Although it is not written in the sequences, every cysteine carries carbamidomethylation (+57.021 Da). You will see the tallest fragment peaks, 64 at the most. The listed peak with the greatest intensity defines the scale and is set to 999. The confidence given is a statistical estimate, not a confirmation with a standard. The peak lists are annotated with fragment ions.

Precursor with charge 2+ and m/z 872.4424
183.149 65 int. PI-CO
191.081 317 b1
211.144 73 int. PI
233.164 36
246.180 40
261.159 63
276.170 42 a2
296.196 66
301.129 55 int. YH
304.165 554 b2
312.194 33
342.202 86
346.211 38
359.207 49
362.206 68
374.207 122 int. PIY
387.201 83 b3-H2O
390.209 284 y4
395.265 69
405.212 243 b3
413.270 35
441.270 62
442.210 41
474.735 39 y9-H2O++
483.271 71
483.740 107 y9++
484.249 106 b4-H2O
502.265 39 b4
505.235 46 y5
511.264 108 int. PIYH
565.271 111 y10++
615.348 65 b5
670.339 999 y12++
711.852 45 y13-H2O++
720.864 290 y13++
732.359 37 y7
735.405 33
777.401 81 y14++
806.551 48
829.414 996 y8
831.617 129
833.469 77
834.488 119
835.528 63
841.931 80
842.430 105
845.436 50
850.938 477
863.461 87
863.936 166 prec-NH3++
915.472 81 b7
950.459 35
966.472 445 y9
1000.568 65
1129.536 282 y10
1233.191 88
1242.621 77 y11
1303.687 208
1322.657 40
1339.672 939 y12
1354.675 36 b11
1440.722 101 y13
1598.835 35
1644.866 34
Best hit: (carb)-FLTPIYHPNIDSAGR [99%]
Theoretical neutral mass: 1742.8740 Da
Bond coverage: 10 of 14
Precursor neutral mass: 1742.870 Da
Order not shown by the fragments: N9-I10, S12-R15

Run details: Sample from Homo sapiens. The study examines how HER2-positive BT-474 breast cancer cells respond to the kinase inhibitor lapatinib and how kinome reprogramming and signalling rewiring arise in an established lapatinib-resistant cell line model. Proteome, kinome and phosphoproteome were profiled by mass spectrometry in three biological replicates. Sample details: strain: BT-474; material: cultured breast cancer cells; extract: full proteome, hydrophilic strong anion exchange fractionation; fraction: 8. Protease: trypsin. Fragmentation: HCD.